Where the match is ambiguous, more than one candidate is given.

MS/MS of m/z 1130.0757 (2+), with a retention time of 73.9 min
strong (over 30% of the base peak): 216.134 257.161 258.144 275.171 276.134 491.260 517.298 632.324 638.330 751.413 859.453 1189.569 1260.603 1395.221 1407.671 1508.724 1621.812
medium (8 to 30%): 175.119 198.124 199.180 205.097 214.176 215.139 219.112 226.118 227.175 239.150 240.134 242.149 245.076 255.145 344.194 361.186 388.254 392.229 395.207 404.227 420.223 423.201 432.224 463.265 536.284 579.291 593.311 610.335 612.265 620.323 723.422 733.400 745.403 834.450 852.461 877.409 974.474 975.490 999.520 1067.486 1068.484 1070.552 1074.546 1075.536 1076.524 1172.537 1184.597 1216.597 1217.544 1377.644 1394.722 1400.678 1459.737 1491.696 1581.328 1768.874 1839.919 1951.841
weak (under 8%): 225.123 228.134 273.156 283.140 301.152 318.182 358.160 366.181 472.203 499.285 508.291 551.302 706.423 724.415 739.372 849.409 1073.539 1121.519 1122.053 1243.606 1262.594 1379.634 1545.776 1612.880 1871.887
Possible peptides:
* SKGFAFITFANTDNIDEIQK | fairly confident
Mods: none | Intensity explained: 70% | Source protein: RRM domain-containing protein (DPMN_128758, A0A9D4H026) | Position in protein: 61-80 | Taxon: Dreissena polymorpha | Order not fixed by the main ion series: S1-K2, Q19-K20
Peak assignments:
| m/z | ion |
|---|---|
| 275.171 | y2 |
| 388.254 | y3 |
| 517.298 | y4 |
| 632.324 | y5 |
| 745.403 | y6 |
| 859.453 | y7 |
| 974.474 | y8 |
| 1075.536 | y9 |
| 1189.569 | y10 |
| 1260.603 | y11 |
| 1407.671 | y12 |
| 1508.724 | y13 |
| 1621.812 | y14 |
| 1768.874 | y15 |
| 1839.919 | y16 |
| 216.134 | b2 |
| 273.156 | b3 |
| 420.223 | b4 |
| 491.260 | b5 |
| 638.330 | b6 |
| 751.413 | b7 |
| 852.461 | b8 |
| 999.520 | b9 |
| 1184.597 | b11 |
| 1400.678 | b13 |
| 1871.887 | b17 |
| 257.161 | y2-H2O |
| 258.144 | y2-NH3 |
| 499.285 | y4-H2O |
| 1172.537 | y10-NH3 |
| 1491.696 | y13-NH3 |
| 198.124 | b2-H2O |
| 255.145 | b3-H2O |
| 620.323 | b6-H2O |
| 733.400 | b7-H2O |
| 834.450 | b8-H2O |
| 392.229 | a4 |
| 463.265 | a5 |
| 610.335 | a6 |
| 723.422 | a7 |
| 205.097 | int(GF) |
| 215.139 | int(IT) |
| 219.112 | int(FA) |
| 228.134 | int(NI) |
| 242.149 | int(IQ) |
| 245.076 | int(DE) |
| 276.134 | int(GFA) |
| 358.160 | int(IDE) |
| 366.181 | int(FAF) |
| 404.227 | int(KGFA) |
| 423.201 | int(GFAF) |
| 472.203 | int(NIDE) |

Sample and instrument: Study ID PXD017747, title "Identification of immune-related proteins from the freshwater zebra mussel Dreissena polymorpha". This sample is of Dreissena polymorpha origin. The peptides come from proteins digested with trypsin. Spectra from Q Exactive HF.